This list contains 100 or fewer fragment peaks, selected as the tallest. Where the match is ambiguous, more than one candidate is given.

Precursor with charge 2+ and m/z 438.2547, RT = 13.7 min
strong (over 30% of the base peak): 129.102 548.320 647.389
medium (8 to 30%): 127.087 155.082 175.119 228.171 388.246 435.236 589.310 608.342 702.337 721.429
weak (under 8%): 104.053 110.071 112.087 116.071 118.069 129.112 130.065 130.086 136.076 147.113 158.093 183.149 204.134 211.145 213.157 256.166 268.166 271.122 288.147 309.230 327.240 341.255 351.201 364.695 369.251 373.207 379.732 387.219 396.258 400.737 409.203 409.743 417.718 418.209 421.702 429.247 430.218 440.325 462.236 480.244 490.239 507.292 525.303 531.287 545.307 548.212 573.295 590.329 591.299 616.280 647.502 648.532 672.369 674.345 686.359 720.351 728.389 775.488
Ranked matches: {"GPLKEFGK": "99%"}
Chemical formula: C41H66N10O11 | Monoisotopic mass: 874.4913 Da | Precursor error: +4.1 ppm | Explained intensity: 34% | Source protein: Small ribosomal subunit protein uS2 (rps2, Q6LZG2) | Residues: 79-86 | Observed mass: 874.495 Da
Ions assigned: a2 = 127.087; y1-H2O = 129.102; y1-NH3 = 130.086; y1 = 147.113; b2 = 155.082; y2 = 204.134; b3 = 268.166; y3 = 351.201; b4 = 396.258; y7-H2O^2 = 400.737; y7^2 = 409.743; precursor-H2O^2 = 429.247; y4-H2O = 462.236; y4 = 480.244; b5-H2O = 507.292; b5 = 525.303; y5-H2O = 590.329; y5 = 608.342; b6 = 672.369; y6 = 721.429

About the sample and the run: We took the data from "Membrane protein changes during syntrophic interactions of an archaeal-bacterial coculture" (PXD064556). The study's record names Nitratidesulfovibrio vulgaris str. Hildenborough and Methanococcus maripaludis S2. Experimental condition: treatment: monoculture; material: whole cells; medium: CCMA medium, anaerobic, 37 °C; time: stationary phase. The proteins were cleaved with trypsin. Instrument = Orbitrap Exploris 480; fragmentation = HCD.